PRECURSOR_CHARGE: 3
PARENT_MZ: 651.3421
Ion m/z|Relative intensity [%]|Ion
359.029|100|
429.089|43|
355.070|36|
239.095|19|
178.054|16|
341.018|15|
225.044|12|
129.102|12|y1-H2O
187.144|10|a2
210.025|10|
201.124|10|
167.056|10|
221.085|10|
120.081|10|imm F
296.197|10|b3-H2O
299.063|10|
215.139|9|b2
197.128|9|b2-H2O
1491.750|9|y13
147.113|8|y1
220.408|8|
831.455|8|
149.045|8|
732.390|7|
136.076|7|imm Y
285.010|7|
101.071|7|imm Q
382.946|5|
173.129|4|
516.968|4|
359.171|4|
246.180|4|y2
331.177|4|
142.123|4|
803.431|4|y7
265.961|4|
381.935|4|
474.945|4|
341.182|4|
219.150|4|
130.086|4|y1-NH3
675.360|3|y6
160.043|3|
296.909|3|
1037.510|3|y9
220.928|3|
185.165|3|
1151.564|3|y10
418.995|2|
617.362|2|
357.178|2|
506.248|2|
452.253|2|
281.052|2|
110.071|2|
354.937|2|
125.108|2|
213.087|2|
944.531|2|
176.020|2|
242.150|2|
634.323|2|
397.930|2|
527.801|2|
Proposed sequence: LTVFPDKNYAQTEQAVK
ID confidence: 0.99
Lower-ranked matches: none
Modified residues: none
Elemental formula: C88H138N22O28
Monoisotopic mass: 1951.0051 Da
Precursor error: -0.3 ppm
Explained intensity: 21%
Bond coverage: 8 of 16
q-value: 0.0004
Observed mass: 1951.004 Da

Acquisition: The proteins were cleaved with trypsin. Which instrument? Orbitrap Fusion. Fragments with a clear isotope pattern were recalculated as singly charged ions.